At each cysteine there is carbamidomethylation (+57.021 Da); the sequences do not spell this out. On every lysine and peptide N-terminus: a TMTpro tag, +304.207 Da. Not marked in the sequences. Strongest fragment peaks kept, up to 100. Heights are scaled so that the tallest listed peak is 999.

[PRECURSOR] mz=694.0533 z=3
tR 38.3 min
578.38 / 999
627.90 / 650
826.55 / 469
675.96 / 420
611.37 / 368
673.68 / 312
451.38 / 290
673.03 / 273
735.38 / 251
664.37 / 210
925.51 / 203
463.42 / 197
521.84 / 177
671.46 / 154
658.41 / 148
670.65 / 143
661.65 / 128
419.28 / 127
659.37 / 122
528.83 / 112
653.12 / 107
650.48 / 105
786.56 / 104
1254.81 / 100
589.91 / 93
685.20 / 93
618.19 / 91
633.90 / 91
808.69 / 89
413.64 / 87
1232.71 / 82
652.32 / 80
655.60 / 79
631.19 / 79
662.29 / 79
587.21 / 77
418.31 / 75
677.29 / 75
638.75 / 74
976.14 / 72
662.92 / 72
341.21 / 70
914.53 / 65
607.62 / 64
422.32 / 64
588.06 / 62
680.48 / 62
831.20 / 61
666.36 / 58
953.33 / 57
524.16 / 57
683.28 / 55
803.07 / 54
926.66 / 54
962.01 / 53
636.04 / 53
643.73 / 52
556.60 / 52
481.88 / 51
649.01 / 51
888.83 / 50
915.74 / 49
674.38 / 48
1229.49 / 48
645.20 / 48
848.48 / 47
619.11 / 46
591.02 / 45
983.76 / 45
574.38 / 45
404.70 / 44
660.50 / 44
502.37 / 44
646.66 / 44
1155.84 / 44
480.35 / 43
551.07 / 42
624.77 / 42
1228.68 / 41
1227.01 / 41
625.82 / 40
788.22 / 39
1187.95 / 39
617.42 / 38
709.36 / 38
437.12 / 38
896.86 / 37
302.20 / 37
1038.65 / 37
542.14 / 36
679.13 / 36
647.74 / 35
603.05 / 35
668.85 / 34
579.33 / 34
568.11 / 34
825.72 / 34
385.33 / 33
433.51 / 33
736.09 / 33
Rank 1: NPAAQQQLVQSCK (99%)
Modifications: only the fixed ones; Monoisotopic mass: 2079.1392 Da; Precursor error: -0.5 ppm; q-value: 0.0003; Protein: Talin-2 (TLN2, Q9Y4G6); Position in protein: 947-959; Taxon: Homo sapiens; Neutral mass: 2079.138 Da
Matched peaks: 451.38 (y1); 611.37 (y2); 826.55 (y4); 925.51 (y5); 463.42 (y5^2); 1038.65 (y6); 419.28 (b1); 658.41 (b4); 786.56 (b5); 914.53 (b6); 521.84 (b7^2); 578.38 (b8^2); 1254.81 (b9); 627.90 (b9^2); 735.38 (b11^2); 926.66 (y5 isotope)

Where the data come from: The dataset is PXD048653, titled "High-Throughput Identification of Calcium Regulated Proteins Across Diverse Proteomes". Sample origin: Homo sapiens. Sample conditions: strain: HEK293T; material: cell lysate, soluble fraction after heating; treatment: thermal gradient 42-62 °C (PISA); fraction: 3. enzyme=trypsin. Recorded with CID fragmentation (instrument: Orbitrap Eclipse). Expect fragment mass errors of up to 0.5 m/z.